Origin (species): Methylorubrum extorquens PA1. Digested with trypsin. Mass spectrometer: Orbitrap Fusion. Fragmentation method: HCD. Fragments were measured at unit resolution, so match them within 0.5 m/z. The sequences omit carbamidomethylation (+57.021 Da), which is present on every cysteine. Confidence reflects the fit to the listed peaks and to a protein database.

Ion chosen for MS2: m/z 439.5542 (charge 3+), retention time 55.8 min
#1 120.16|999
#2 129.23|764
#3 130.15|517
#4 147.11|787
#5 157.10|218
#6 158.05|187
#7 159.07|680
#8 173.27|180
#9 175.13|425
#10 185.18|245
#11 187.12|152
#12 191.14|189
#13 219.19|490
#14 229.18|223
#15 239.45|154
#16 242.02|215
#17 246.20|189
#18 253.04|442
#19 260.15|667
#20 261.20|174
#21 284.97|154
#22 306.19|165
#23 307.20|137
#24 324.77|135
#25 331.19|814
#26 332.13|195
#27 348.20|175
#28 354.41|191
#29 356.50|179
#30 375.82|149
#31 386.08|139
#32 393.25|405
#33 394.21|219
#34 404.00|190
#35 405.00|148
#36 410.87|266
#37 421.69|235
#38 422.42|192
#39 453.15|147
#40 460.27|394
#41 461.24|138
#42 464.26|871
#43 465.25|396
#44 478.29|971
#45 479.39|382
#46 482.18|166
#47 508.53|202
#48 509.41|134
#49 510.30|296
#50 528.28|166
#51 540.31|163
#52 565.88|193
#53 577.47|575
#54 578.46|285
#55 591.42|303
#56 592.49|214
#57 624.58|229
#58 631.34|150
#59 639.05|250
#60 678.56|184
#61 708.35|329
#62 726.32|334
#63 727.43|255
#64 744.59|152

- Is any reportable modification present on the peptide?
  Nope.

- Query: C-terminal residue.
  It is lysine (K).

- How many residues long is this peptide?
  Its length is 12 residues.

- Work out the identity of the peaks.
  m/z 120.16: imm F
m/z 147.11: y1
m/z 159.07: a2
m/z 187.12: b2
m/z 260.15: y2
m/z 331.19: y3
m/z 460.27: y4-H2O
m/z 478.29: y4
m/z 479.39: y4 13C
m/z 482.18: a5
m/z 508.53: y9++
m/z 565.88: y10++
m/z 591.42: y5
m/z 726.32: b7

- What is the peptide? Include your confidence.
  DADHAESLFALK (confidence 99%)

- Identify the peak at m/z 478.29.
  That peak, m/z 478.29, is y4: the last 4 residues (FALK), charge 1+.

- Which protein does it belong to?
  PLP-dependent transferase (KEC54_18340, A0AAX3WCR2), residues 43 to 54 (shared; other genes: 1).